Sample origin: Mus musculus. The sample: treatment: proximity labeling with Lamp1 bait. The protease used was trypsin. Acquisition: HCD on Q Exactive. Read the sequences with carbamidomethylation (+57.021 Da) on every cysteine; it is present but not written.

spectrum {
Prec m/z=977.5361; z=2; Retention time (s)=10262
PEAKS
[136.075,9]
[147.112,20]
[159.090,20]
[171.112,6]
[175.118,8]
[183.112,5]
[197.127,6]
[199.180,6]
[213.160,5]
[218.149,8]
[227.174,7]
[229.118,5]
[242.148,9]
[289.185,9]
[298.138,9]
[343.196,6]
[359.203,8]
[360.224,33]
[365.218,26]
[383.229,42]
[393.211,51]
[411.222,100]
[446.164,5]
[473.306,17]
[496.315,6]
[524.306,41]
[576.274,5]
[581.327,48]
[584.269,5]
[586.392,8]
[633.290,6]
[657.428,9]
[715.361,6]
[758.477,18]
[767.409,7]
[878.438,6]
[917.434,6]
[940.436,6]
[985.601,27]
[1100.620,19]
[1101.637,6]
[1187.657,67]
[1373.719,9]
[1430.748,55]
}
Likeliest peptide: [Gln->pyro-Glu]-QVSLLGWSDGGITALIAAAK [99%]
Bond coverage: 15 of 19
Organism: Mus musculus
Order taken from the database: Q1-S3, G10-I12
What each peak is: y1+ (147.112) | imm(W) (159.090) | internal-LG (171.112) | a2+ (183.112) | internal-LL-CO (199.180) | y2+ (218.149) | internal-LL (227.174) | y3+ (289.185) | b3+ (298.138) | y4-NH3+ (343.196) | y4+ (360.224) | a4+ (383.229) | b4-H2O+ (393.211) | b4+ (411.222) | internal-GWSD (446.164) | y5+ (473.306) | b5+ (524.306) | b6+ (581.327) | y6+ (586.392) | y7+ (657.428) | y8+ (758.477) | b7+ (767.409) | y11+ (985.601) | y12+ (1100.620) | y13+ (1187.657) | y14+ (1373.719) | y15+ (1430.748)